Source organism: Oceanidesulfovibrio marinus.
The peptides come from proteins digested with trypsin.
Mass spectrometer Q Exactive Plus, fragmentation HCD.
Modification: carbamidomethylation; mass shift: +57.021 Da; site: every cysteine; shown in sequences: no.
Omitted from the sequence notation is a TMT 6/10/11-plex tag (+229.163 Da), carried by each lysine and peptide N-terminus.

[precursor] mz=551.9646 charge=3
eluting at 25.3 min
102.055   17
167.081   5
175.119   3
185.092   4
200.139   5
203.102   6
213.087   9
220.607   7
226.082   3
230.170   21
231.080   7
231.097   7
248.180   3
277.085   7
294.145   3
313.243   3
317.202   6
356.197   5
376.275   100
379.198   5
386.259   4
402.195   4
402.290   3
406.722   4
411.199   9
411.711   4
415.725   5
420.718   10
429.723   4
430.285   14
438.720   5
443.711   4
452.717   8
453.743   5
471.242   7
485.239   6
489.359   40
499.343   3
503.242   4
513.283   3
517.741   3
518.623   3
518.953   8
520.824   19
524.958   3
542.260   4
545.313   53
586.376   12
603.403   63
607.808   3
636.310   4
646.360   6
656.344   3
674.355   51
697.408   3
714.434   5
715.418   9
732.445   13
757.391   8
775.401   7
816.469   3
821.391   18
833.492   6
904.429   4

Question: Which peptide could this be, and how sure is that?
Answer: SIDEM(ox)TENLK (near certain, 99%)

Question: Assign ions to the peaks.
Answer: 102.055 [immonium E] | 203.102 [internal-TE-CO] | 213.087 [internal-TE-H2O] | 230.170 [intact tag] | 231.097 [internal-TE] | 277.085 [internal-EM(ox)] | 317.202 [b1] | 376.275 [y1] | 402.290 [a2] | 430.285 [b2] | 489.359 [y2] | 545.313 [b3] | 586.376 [y3-NH3] | 603.403 [y3] | 646.360 [a4] | 656.344 [b4-H2O] | 674.355 [b4] | 714.434 [y4-H2O] | 715.418 [y4-NH3] | 732.445 [y4] | 757.391 [b5-CH4SO] | 816.469 [y5-NH3] | 821.391 [b5] | 833.492 [y5] | 904.429 [b6-H2O]

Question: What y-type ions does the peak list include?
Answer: y1, y2, y3, y4 and y5.

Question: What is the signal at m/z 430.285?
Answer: The ion b2 accounts for m/z 430.285: the first 2 residues (SI), charge 1+.

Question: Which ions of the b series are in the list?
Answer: b1, b2, b3, b4 and b5.